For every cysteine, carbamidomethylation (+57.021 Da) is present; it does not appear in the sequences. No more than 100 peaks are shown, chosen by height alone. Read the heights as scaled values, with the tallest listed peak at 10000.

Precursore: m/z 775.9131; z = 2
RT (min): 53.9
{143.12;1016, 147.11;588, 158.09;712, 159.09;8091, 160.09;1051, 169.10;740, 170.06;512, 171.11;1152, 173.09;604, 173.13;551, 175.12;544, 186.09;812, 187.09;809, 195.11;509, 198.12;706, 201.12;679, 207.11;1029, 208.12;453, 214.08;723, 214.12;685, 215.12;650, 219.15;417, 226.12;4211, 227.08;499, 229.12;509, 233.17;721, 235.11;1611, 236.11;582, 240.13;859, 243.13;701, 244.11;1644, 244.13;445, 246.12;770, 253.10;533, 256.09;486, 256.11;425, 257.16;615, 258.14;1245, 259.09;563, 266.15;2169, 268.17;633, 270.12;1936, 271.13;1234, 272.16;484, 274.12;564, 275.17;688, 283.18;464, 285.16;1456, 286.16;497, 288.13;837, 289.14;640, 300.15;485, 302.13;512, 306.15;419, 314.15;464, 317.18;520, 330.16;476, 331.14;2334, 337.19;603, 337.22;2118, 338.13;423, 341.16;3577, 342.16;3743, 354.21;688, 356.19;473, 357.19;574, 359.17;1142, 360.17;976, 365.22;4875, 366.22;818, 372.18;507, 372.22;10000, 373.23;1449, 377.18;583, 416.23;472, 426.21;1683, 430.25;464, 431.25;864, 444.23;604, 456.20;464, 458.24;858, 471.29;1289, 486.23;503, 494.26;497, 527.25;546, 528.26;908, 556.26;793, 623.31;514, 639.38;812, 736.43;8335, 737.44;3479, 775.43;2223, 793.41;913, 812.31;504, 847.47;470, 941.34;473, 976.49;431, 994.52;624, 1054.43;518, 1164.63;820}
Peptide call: ISWGLEEPPAVPQK [0.99]
Modifications: none; Precursor mass error: -1.5 ppm; Bond coverage: 10 of 13; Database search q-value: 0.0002; Protein: ATP-dependent RNA helicase (MMYC01_207584, A0A175VVP9); Residues: 547-560; Protein's organism: Madurella mycetomatis; Observed mass: 1549.812 Da
Matched peaks:
y1 147.11
immonium W 159.09
immonium W M+1 160.09
a2 173.13
b2 201.12
y2-H2O 257.16
y2-NH3 258.14
PPA internal 266.15
PAV internal 268.17
y2 275.17
GLE internal 300.15
SWG internal 331.14
y3-H2O 354.21
WGL internal 357.19
PPAV internal 365.22
PPAV internal M+1 366.22
y3 372.22
y3 M+1 373.23
a4 416.23
b4-H2O 426.21
b4 444.23
y4 471.29
WGLE internal 486.23
y6 639.38
y7 736.43
y7 M+1 737.44
y8-H2O 847.47
y9 994.52
y11 1164.63

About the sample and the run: Source species: Madurella mycetomatis. Sample conditions: strain: MM55; material: mycelia; treatment: iron limitation; time: 7 days; medium: iron-deplete yeast nitrogen base with glucose and glutamine, pH 6.5; extract: SDS lysate, FASP tryptic digest. Digestion was done with trypsin. Note that the data were acquired on Q Exactive with HCD fragmentation.